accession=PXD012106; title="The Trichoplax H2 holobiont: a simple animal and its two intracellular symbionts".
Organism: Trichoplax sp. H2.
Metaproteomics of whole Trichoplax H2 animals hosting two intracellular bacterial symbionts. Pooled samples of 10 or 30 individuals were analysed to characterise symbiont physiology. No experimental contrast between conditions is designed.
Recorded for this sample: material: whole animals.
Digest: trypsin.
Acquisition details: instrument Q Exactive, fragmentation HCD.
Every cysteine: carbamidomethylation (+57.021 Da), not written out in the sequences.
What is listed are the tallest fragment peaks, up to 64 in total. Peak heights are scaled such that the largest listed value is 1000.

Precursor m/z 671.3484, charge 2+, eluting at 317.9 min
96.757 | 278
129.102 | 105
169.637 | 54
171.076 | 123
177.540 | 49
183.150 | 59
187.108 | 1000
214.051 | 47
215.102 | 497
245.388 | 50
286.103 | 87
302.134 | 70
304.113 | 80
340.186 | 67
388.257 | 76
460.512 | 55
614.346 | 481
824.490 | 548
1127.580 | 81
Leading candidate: DVSTDPLPELGAK
Confidence: fairly confident
PTMs: none | Chemical formula: C58H96N14O22 | Mass error: -0.1 ppm | Bond coverage: 5 of 12 | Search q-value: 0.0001
Interpreted peaks:
96.757 | 278 none
129.102 | 105 y1-H2O
169.637 | 54 none
171.076 | 123 none
177.540 | 49 none
183.150 | 59 none
187.108 | 1000 a2
214.051 | 47 none
215.102 | 497 b2
245.388 | 50 none
286.103 | 87 STD-H2O internal
302.134 | 70 b3
304.113 | 80 STD internal
340.186 | 67 LPE internal
388.257 | 76 y4
460.512 | 55 none
614.346 | 481 y6
824.490 | 548 y8
1127.580 | 81 y11